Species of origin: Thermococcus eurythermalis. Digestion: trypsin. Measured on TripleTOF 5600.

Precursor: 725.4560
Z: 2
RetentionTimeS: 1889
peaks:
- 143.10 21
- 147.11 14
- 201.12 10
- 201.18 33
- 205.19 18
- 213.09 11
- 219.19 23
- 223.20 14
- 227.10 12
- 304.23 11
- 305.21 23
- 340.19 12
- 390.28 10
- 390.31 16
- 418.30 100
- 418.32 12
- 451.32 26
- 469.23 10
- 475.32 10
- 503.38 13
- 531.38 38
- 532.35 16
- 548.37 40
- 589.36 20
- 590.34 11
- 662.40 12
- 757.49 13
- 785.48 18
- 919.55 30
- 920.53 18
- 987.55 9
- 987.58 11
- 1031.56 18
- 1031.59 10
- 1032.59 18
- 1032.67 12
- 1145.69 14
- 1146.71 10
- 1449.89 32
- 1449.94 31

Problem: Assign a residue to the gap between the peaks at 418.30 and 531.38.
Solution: Gap 113.08: leucine or isoleucine (L/I), residue mass 113.08.

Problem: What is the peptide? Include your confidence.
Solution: [iTRAQ8plex]-LLPEIEK[iTRAQ8plex]
Posterior probability: 99%

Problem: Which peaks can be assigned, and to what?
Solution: 305.21 -> cleaved tag, 340.19 -> int. LPE, 390.31 -> a1, 418.30 -> b1, 451.32 -> y1, 469.23 -> int. PEIE, 503.38 -> a2, 531.38 -> b2, 757.49 -> b4, 919.55 -> y5, 1032.59 -> y6

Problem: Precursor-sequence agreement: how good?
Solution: The deviation from the calculated m/z of 725.4605 is -6.2 ppm.